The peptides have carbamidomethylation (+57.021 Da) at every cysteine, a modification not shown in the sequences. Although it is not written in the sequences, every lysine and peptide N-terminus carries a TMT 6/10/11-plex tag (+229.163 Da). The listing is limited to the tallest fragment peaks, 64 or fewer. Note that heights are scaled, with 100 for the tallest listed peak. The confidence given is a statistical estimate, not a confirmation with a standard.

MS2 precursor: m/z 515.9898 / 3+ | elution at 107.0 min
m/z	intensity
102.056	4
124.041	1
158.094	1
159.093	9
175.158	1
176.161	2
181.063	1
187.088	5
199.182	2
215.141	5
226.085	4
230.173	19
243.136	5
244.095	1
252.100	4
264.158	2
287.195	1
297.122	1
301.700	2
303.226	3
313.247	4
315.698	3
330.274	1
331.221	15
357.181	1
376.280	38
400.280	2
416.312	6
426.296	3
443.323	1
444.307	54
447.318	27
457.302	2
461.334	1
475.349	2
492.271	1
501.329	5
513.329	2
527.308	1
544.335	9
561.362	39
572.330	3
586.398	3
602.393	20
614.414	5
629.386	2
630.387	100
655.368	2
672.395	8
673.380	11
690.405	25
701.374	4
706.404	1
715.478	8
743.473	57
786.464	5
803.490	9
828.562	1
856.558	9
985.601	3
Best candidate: TLWILENAK [0.99]
Modified residues: only the fixed ones; Chemical formula: C67[13C]8H122N14[15N]2O18; Theoretical neutral mass: 1544.9332 Da; Precursor error: +9.3 ppm; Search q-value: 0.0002; From protein: Outer membrane efflux protein (Dhaf_4479, B8FWI2); Residues: 126-134
Peak labels:
b3: 630.387
b4: 743.473
b2: 444.307
y3: 561.362
y1: 376.280
y2: 447.318
y4: 690.405
a3: 602.393
tag ion: 230.173
b1: 331.221
y4-NH3: 673.380
y5: 803.490
W immonium: 159.093
y3-NH3: 544.335
b5: 856.558
a4: 715.478
y4-H2O: 672.395
a2: 416.312
LE internal: 243.136
LE-CO internal: 215.141
y5-NH3: 786.464
EN-H2O internal: 226.085
E immonium: 102.056
b2-H2O: 426.296
b6: 985.601
a1: 303.226
EN internal: 244.095
LEN internal: 357.181
a5: 828.562

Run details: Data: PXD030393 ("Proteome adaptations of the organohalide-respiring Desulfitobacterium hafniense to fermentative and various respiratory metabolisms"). Sample species: Desulfitobacterium hafniense DCB-2. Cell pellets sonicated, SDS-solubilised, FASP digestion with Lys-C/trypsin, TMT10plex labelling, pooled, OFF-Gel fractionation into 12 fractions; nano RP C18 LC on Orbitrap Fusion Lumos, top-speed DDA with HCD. Experimental condition: strain: DCB-2; material: cells; extract: OFF-Gel peptide fraction; fraction: 07. Proteins were proteolysed with trypsin. For these measurements the instrument was Orbitrap Fusion Lumos and fragmentation was done by HCD.